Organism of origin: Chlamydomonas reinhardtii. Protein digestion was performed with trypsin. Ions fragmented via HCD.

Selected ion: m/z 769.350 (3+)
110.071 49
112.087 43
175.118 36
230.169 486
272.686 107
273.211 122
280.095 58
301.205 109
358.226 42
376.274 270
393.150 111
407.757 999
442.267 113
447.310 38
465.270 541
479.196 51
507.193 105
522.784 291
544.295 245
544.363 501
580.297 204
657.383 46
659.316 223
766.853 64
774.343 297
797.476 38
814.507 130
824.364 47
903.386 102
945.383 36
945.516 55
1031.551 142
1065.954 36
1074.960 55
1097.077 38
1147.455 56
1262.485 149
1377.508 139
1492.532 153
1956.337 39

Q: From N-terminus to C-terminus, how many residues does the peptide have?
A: The peptide has 18 residues.

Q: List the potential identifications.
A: (+229.16)-AGADDDEEDDDDGGRPAK(+229.16)
Confidence: 99%

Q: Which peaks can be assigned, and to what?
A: y1 376.27 | y2 447.31 | y3 544.36 | y3²⁺ 272.69 | y6 814.51 | y6²⁺ 407.76 | y7²⁺ 465.27 | y8²⁺ 522.78 | y9²⁺ 580.30 | y12²⁺ 766.85 | y13²⁺ 824.36 | b1 301.21 | b2 358.23 | b4 544.30 | b5 659.32 | b6 774.34 | b7 903.39 | b9 1147.46 | b10 1262.49 | b11 1377.51 | b12 1492.53 | y6-NH3 797.48 | a1 273.21 | imm(R-NH3) 112.09 | whole tag 230.17

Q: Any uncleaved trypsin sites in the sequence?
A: There are none.

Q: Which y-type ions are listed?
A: y1, y2, y3, y6, y7, y8, y9, y12 and y13.

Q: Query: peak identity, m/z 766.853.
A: m/z 766.853 is labelled y12²⁺, which refers to the last 12 residues (EEDDDDGGRPAK), charge 2+.

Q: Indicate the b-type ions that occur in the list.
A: b1, b2, b4, b5, b6, b7, b9, b10, b11 and b12.